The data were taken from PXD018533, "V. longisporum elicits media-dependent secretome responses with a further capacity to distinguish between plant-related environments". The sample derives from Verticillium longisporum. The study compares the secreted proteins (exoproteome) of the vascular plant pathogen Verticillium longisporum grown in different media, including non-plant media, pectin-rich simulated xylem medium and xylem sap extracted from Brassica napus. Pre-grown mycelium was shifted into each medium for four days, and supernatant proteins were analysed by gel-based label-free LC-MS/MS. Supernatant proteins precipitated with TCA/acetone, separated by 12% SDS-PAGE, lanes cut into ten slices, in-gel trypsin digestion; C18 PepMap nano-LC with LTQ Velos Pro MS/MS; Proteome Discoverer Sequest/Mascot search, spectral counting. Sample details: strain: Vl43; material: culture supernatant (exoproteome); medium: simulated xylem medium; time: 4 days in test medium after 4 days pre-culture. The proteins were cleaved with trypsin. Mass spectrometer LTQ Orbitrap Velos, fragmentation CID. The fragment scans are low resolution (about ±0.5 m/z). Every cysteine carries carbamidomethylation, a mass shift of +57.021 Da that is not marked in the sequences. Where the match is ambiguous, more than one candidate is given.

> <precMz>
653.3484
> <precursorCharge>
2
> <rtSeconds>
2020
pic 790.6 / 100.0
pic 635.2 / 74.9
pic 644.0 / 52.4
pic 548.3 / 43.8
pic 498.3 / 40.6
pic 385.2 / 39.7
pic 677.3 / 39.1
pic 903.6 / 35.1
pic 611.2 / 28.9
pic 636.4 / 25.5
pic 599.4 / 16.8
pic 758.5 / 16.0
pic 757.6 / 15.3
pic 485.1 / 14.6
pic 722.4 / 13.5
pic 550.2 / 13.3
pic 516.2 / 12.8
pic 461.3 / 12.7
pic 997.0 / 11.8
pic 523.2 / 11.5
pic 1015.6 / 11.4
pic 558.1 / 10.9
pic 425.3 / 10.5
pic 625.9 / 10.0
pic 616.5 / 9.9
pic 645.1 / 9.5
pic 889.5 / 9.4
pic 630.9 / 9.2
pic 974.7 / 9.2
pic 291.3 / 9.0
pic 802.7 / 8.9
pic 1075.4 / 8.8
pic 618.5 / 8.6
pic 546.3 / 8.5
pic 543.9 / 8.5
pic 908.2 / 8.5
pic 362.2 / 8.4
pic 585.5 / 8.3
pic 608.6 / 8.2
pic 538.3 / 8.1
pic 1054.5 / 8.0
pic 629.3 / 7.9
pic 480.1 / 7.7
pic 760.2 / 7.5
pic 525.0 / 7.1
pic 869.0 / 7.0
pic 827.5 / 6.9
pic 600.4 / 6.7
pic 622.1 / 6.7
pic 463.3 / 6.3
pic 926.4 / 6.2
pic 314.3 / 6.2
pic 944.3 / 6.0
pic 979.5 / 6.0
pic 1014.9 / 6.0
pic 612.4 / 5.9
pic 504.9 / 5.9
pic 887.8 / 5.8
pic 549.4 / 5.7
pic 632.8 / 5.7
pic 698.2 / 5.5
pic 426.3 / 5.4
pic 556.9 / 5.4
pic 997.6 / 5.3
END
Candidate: Q[Deamidated]TTAIIESVAGSK, 99%
Modifications: deamidation on Q1
Bond coverage: 8 of 12
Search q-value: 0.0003
Neutral mass: 1304.682 Da
Order not shown by the fragments: Q1-T2, T3-A4, G11-K13
Peaks accounted for:
291.3 → y3
314.3 → b3-H2O
362.2 → y4
385.2 → b4-H2O
461.3 → y5
498.3 → b5-H2O
516.2 → b5
538.3 → y11²⁺
548.3 → y6
549.4 → y6 isotope
629.3 → b6
644.0 → precursor-H2O²⁺
677.3 → y7
758.5 → b7
790.6 → y8
827.5 → b8-H2O
903.6 → y9
997.6 → b10-H2O
1015.6 → b10
1054.5 → b11-H2O